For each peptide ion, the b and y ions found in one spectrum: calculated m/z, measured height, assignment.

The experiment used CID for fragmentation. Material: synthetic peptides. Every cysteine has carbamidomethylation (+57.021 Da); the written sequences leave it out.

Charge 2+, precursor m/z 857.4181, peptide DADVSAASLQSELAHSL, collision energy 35
302.098	150	b3
356.193	250	y3
401.167	130	b4
427.230	200	y4
442.727	60	y8^2+
488.199	120	b5
499.269	30	y9^2+
540.314	450	y5
542.785	100	y10^2+
559.236	190	b6
578.304	30	y11^2+
613.822	110	y12^2+
630.273	420	b7
657.338	70	y13^2+
669.357	300	y6
706.873	80	y14^2+
717.305	320	b8
748.355	440	b15^2+
756.389	859	y7
764.386	90	y15^2+
791.871	999	b16^2+
799.905	250	y16^2+
830.389	500	b9
884.447	579	y8
958.448	280	b10
997.531	420	y9
1045.480	170	b11
1084.563	969	y10
1155.600	549	y11
1174.522	240	b12
1226.638	250	y12
1287.606	190	b13
1313.670	500	y13
1358.643	330	b14
1412.738	20	y14
1495.702	20	b15

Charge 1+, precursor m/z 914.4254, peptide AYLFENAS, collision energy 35
348.192	56	b3
420.173	45	y4
495.260	56	b4
567.241	101	y5
624.303	157	b5
680.325	123	y6
738.346	135	b6
809.383	999	b7

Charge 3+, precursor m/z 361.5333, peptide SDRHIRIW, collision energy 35
180.087	20	b3^2+
203.066	40	b2
205.097	220	y1
248.617	410	b4^2+
294.187	999	y4^2+
305.159	50	b5^2+
318.181	120	y2
383.209	639	b6^2+
439.751	270	b7^2+
440.767	480	y6^2+
474.282	420	y3
496.226	300	b4
498.280	320	y7^2+
587.366	430	y4
609.310	20	b5

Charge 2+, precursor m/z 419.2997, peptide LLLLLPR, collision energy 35
175.119	30	y1
227.175	450	b2
272.172	80	y2
306.216	130	y5^2+
340.259	240	b3
362.758	30	y6^2+
385.256	290	y3
453.344	160	b4
498.340	340	y4
566.428	70	b5
611.424	999	y5
663.480	20	b6
724.508	20	y6